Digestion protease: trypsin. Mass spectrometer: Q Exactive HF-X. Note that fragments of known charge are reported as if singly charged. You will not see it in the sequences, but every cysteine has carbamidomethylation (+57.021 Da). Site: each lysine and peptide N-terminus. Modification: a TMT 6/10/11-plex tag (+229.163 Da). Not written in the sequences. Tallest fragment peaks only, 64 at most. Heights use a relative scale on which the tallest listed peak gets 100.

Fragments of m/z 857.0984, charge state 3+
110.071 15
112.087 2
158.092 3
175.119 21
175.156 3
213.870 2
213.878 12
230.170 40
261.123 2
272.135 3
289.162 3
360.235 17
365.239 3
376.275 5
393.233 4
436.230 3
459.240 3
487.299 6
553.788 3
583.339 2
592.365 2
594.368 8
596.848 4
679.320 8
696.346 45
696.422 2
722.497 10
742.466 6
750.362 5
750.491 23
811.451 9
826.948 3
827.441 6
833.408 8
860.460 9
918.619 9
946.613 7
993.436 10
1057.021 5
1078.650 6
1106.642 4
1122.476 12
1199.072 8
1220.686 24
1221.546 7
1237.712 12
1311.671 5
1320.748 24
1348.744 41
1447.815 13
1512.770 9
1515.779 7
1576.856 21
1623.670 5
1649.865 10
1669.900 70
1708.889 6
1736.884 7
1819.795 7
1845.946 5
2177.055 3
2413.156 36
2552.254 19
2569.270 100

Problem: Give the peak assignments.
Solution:
y1 175.119
y2 289.162
y3 436.230
y5 696.346
y6 833.408
y7 993.436
y8 1122.476
y9 1221.546
y12 1623.670
y14 1819.795
y15 2177.055
b1 393.233
b2 750.491
b4 946.613
b5 1106.642
b6 1220.686
b7 1348.744
b8 1447.815
b9 1576.856
b10 1736.884
y1-17 158.092
y2-17 272.135
y5-17 679.320
a1 365.239
a2 722.497
a4 918.619
a5 1078.650
a7 1320.748
a10 1708.889
prec 2569.270
immonium H 110.071
immonium R-17 112.087
whole tag 230.170

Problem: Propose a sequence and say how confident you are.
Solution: YKPVCNQVECHPYFNR (confidence 0.99)

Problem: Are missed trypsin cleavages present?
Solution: No missed sites.